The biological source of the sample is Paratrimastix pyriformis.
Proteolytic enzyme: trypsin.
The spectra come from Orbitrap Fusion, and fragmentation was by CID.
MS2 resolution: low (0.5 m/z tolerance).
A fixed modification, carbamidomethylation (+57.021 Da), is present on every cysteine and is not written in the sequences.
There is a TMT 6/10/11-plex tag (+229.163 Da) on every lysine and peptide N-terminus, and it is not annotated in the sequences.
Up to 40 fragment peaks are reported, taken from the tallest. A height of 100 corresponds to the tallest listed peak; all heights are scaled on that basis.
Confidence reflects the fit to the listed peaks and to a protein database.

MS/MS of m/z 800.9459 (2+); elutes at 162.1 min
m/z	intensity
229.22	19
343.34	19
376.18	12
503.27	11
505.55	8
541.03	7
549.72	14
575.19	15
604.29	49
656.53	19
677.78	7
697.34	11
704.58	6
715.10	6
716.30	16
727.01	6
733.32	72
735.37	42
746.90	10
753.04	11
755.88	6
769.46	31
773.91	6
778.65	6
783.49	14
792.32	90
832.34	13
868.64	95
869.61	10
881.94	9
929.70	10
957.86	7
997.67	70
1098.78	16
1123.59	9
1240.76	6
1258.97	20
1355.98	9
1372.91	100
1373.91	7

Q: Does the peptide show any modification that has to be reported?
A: None to report.

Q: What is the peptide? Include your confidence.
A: LAEILVETCNPL (confident, 99%)

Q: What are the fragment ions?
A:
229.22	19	y2
343.34	19	b1 or y3
376.18	12	?
503.27	11	y4
505.55	8	?
541.03	7	?
549.72	14	?
575.19	15	?
604.29	49	y5
656.53	19	b4
677.78	7	?
697.34	11	?
704.58	6	?
715.10	6	?
716.30	16	y6-17
727.01	6	?
733.32	72	y6
735.37	42	?
746.90	10	?
753.04	11	?
755.88	6	?
769.46	31	b5
773.91	6	?
778.65	6	?
783.49	14	?
792.32	90	p-18^2
832.34	13	y7
868.64	95	b6
869.61	10	b6 M+1
881.94	9	?
929.70	10	?
957.86	7	?
997.67	70	b7
1098.78	16	b8
1123.59	9	?
1240.76	6	?
1258.97	20	b9 or y11
1355.98	9	?
1372.91	100	b10
1373.91	7	b10 M+1

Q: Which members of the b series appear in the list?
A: b4, b5, b6, b7, b8 and b10.